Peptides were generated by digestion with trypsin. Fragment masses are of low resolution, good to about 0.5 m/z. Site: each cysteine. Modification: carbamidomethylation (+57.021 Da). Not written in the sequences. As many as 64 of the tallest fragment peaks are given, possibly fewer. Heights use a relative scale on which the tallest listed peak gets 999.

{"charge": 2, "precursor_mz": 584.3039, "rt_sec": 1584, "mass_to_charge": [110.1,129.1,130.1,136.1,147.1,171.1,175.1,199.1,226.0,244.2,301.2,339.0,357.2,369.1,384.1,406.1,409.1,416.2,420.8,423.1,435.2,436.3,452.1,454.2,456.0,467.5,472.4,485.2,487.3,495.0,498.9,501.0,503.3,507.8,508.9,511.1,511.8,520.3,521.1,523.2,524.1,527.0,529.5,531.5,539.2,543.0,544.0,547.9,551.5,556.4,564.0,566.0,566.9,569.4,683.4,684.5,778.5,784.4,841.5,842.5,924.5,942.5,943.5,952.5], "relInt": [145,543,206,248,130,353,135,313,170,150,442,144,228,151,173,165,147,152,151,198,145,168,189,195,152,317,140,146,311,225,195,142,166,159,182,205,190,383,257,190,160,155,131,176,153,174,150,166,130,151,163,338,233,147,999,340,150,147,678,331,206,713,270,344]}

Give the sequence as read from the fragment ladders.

Since the precursor at m/z 584.3039 has charge 2+, its neutral mass is 1166.593 Da.

y-ion series, C-terminus onward, starting at 19.018 (water plus a proton):
y1 147.1: +128.1 = K/Q
y2 244.2: +97.1 = P
y3 301.2: +57.0 = G
y4 416.2: +115.0 = D
y5 487.3: +71.1 = A
y7 683.4: +196.1 = a gap that could be P + V
y8 784.4: +101.0 = T
y9 841.5: +57.1 = G
y10 942.5: +101.0 = T
Delta mass, final y ion to intact peptide (MH+): 225.1 = a gap that could be K/Q + P

b series from the N-terminal end, starting value H+ (1.007):
b ion 129.1: +128.1 = a gap that could be K/Q, or A + G
b ion 485.2: +356.1 = an open gap
b ion 924.5: +439.3 = an open gap
From the last b ion up to MH+ less water: 225.1 = a gap that could be K/Q + P

Between the cleavages of b 129.1 and y 942.5, by the precursor mass: 97.0 = P

These steps get as far as [gap 128.1]PTGT[gap 196.1]ADGP(K/Q), leaving the gaps open.

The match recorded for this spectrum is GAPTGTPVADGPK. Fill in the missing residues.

The gap of 128.1 is GA, calculated 128.059.
The gap of 196.1 is PV, calculated 196.121.
Its calculated mass is 1166.593 Da, and the precursor gives 1166.593.

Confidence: 99%
Peak assignments:
129.1  b2
147.1  y1
244.2  y2
301.2  y3
416.2  y4
485.2  b6
487.3  y5
520.3  y11^2
569.4  y6-NH3
683.4  y7
684.5  y7 13C
784.4  y8
841.5  y9
842.5  y9 13C
924.5  b11
942.5  y10
943.5  y10 13C